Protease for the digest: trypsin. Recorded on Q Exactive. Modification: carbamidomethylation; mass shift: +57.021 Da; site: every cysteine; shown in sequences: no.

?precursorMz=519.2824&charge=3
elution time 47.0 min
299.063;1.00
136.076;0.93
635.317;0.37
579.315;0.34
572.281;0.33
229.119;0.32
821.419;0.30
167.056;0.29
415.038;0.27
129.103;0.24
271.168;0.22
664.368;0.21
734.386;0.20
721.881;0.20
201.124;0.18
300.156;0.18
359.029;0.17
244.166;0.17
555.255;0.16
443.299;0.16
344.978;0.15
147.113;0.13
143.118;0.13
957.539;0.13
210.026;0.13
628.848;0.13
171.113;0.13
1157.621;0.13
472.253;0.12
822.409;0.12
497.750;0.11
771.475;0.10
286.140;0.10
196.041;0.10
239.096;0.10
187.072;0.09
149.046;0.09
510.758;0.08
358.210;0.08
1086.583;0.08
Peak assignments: 147.113: y_1 | 443.299: y_4 | 771.475: y_7 | 957.539: y_9 | 1086.583: y_10 | 1157.621: y_11 | 579.315: y_11 2+ | 628.848: y_12 2+ | 664.368: y_13 2+ | 721.881: y_14 2+ | 229.119: b_2 | 300.156: b_3 | 129.103: y_1-H2O | 201.124: a_2 | 286.140: internal DAV
Top hit: IDAVAEDAAEKPAKK
Conf.: firm, 99%
Molecular formula: C67H114N18O24 | Error: +0.0 ppm | Explained intensity: 31% | Backbone bonds with an ion: 9 of 14 | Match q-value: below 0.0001
Likely interfering peptide: KASGNNYSVYNNPK, 3+, precursor 519.26. Ions: 244.166: y_2 | 358.210: y_3 | 472.253: y_4 | 572.281: b_6 | 635.317: y_5 | 734.386: y_6 | 821.419: y_7